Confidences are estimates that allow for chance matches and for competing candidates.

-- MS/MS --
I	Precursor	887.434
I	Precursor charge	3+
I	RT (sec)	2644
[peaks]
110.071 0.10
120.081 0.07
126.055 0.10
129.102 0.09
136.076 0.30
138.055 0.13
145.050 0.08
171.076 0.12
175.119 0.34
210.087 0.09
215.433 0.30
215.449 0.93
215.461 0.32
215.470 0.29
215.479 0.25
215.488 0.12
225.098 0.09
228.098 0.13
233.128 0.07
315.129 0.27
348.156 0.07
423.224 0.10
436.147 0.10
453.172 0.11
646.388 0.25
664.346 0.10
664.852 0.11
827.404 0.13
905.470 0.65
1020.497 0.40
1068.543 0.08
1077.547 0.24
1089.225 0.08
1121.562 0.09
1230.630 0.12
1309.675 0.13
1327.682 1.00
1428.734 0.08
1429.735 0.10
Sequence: GSTSSSPYVAASHTPPIN[+0.9840]GSDSILGTR
Chance of being right: 90%
Formula: C112H178N32O43 | Explained intensity: 57% | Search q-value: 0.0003 | Species: Homo sapiens | Observed mass: 2659.280 Da | Order taken from the database: G1-S6, P7-H13, P16-I17, G19-D21, S22-T26
Explained peaks:
Imm-H 110.071
Imm-Y 136.076
y1 175.119
int. SH 225.098
b3-H2O 228.098
b4-H2O 315.129
int. SPY 348.156
int. PPIN[+0.9840] 423.224
y6 646.388
y13^2+ 664.346
y13^2+ 13C 664.852
y9 905.470
y10 1020.497
y21-H2O^2+ 1068.543
y21^2+ 1077.547
y12 1230.630
y13-H2O 1309.675
y13 1327.682
y14 1428.734
y14 13C 1429.735

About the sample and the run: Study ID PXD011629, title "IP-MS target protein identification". The sample: material: SDS-PAGE gel band of immunoprecipitate; treatment: immunoprecipitation with monoclonal antibody; extract: antibody pull-down, in-gel digest. Proteins were cut into peptides with trypsin. Fragment ions were generated by HCD.